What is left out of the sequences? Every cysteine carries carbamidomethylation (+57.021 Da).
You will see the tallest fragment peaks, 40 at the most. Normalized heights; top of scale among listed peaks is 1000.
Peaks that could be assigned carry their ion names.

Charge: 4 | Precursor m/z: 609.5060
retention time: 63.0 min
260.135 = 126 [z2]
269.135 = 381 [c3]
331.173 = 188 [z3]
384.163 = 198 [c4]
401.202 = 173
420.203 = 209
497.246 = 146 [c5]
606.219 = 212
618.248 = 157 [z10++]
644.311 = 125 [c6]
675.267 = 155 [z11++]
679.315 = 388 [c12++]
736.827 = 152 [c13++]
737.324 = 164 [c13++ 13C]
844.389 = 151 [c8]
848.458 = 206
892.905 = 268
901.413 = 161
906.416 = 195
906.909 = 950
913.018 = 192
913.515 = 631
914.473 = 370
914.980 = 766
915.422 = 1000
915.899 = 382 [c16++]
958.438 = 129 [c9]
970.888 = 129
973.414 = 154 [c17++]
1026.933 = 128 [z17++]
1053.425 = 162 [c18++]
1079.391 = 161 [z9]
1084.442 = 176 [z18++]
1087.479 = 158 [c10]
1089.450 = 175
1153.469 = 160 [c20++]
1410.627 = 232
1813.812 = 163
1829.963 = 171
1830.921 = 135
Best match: HGGDLFAENENRDTPCDCAEK (firm, 99%)
PTMs: only the fixed ones; Monoisotopic mass: 2433.9914 Da; Bonds covered: 15 of 20; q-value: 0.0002; Taxon: Mus musculus

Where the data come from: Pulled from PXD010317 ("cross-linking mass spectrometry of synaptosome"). This sample is of Mus musculus origin. Experimental condition: run type: fraction series; strain: C57BL/6; material: hippocampus; extract: synaptosome fraction; treatment: DSSO cross-linking; fraction: SCX fraction 19. The protease here was trypsin. Mass spectrometer: LTQ Orbitrap Elite. Fragmentation method: ETD.